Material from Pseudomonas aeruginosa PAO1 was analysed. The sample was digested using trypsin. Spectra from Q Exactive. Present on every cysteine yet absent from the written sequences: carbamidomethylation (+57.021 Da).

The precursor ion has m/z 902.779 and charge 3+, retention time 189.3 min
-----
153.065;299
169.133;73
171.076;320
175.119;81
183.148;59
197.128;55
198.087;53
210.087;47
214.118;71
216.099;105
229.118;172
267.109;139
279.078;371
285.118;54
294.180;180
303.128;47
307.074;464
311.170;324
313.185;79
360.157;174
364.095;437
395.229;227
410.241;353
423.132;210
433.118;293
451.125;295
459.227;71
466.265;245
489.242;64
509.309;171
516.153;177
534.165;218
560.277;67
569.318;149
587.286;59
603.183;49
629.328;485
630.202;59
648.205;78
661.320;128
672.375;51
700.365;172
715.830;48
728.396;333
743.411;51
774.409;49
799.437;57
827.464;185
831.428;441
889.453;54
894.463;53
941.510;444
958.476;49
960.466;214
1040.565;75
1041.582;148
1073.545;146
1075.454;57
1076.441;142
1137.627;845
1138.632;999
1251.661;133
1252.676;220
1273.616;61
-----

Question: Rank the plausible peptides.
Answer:
* VEMVQIVDPATSYEALEGLTANAER | 0.99

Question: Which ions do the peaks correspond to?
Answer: 175.119: y1+, 489.242: y4+, 560.277: y5+, 661.320: y6+, 774.409: y7+, 831.428: y8+, 960.466: y9+, 1073.545: y10+, 1273.616: y12+, 229.118: b2+, 360.157: b3+, 459.227: b4+, 587.286: b5+, 700.365: b6+, 799.437: b7+, 672.375: a6+

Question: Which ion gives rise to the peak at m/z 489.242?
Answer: That's y4+ at m/z 489.242, in other words the last 4 residues (NAER), charge 1+.

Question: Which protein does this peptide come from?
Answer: Serine--tRNA ligase (serS, Q9I0M6), residues 286 to 310.

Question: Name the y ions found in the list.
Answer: y1, y4, y5, y6, y7, y8, y9, y10 and y12.